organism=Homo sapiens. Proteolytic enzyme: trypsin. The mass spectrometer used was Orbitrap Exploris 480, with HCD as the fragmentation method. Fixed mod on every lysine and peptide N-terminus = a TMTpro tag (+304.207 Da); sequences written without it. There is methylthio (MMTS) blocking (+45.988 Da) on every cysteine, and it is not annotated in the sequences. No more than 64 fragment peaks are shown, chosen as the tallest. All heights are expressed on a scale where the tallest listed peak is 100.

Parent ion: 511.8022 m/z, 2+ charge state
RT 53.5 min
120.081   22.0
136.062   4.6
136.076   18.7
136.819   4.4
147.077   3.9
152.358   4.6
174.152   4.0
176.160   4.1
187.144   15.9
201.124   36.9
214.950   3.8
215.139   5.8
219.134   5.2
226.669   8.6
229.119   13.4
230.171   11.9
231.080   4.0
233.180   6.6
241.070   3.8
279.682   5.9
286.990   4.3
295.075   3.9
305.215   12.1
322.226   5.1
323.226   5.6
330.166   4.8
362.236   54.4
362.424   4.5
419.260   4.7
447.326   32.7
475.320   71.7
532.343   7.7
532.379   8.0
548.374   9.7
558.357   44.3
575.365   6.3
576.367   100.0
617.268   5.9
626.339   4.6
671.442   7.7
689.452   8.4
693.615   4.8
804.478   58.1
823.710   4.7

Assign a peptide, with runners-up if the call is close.
1. GITIDIS (95%)

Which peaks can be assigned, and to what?
187.144 internal-IT-CO, 201.124 y2-H2O+, 215.139 internal-IT, 219.134 y2+, 229.119 internal-ID, 305.215 cleaved tag, 330.166 internal-TID, 362.236 b1+, 447.326 a2+, 475.320 b2+, 548.374 a3+, 558.357 b3-H2O+, 576.367 b3+, 671.442 b4-H2O+, 689.452 b4+, 804.478 b5+

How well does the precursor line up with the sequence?
Expected m/z 511.8063; deviation -8.0 ppm.

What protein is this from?
Elongation factor 1-alpha 1 (EEF1A1, P68104), residues 70 to 76 (not unique: other genes encoding it, 2).

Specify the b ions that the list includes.
b1, b2, b3, b4 and b5.